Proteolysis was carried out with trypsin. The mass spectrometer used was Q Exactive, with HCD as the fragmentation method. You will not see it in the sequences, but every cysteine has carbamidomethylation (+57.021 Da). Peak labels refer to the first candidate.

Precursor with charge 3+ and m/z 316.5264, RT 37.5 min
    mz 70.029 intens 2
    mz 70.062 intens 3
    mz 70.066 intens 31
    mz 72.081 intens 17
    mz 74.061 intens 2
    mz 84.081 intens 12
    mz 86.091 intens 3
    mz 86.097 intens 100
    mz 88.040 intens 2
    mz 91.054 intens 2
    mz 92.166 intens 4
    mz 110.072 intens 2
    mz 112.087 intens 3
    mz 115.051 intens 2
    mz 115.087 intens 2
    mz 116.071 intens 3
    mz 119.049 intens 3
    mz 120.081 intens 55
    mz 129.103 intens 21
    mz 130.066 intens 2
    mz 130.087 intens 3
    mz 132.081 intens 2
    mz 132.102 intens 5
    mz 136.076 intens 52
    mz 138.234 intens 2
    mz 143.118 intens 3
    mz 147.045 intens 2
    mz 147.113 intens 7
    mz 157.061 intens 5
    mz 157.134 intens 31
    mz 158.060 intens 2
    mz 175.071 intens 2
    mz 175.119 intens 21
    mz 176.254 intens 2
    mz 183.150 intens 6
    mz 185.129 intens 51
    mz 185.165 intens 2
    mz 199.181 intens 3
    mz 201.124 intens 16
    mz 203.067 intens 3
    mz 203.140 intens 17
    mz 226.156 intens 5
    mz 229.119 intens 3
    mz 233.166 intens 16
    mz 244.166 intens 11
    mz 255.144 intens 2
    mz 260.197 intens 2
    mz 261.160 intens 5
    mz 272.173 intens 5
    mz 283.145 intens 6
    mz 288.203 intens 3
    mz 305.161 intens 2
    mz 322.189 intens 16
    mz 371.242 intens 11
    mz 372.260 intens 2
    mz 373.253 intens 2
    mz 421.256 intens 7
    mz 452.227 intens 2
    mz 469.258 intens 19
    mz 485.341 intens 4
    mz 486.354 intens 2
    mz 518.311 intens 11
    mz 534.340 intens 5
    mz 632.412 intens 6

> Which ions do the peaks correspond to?
147.113 -> y1, 74.061 -> y1(2+), 244.166 -> y2, 372.260 -> y3, 485.341 -> y4, 632.412 -> y5, 373.253 -> y6(2+), 203.067 -> b2, 129.103 -> y1-H2O, 130.087 -> y1-NH3, 226.156 -> y2-H2O, 175.071 -> a2, 70.066 -> P immonium, 84.081 -> K-NH3 immonium, 86.097 -> L/I immonium, 88.040 -> D immonium, 120.081 -> F immonium

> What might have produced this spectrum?
SDLFLKPK, 99%

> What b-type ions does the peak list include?
b2.

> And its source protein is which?
Regulator of G-protein signaling 10 (Rgs10, Q9CQE5), residues 149 to 156.